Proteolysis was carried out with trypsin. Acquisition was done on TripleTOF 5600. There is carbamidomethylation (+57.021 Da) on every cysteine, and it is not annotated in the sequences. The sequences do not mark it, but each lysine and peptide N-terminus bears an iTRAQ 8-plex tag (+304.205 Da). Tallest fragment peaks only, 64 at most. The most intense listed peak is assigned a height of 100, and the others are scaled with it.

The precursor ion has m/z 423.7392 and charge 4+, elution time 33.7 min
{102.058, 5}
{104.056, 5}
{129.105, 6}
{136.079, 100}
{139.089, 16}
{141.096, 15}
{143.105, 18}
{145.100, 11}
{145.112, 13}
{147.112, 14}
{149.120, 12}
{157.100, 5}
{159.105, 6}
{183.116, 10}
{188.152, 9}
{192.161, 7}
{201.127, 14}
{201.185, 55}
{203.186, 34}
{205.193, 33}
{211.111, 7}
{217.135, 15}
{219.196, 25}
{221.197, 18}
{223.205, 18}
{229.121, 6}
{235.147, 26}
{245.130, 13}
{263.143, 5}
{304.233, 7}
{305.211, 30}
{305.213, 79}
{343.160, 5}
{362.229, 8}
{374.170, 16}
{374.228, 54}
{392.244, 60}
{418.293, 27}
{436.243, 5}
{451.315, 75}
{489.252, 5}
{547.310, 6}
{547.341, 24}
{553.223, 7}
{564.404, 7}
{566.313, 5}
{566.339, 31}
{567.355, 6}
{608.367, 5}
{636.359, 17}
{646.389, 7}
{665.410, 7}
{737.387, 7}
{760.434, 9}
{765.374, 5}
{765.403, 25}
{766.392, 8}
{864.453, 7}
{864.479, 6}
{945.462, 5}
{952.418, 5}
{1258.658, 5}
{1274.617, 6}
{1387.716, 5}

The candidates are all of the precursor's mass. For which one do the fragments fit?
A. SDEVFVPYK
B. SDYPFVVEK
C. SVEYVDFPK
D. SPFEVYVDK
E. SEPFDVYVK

SPFEVYVDK (D). Ion types: b and y; matched: 2 for A, 2 for B, 2 for C, 7 for D and 3 for E.

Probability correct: 99%
Annotation:
- immonium Y, 136.08
- tag ion, 305.21
- int(PFE), 374.17
- b1+, 392.24
- y1+, 451.32
- y2+, 566.34
- a3+, 608.37
- b3+, 636.36
- y3+, 665.41
- b4+, 765.40
- b5+, 864.48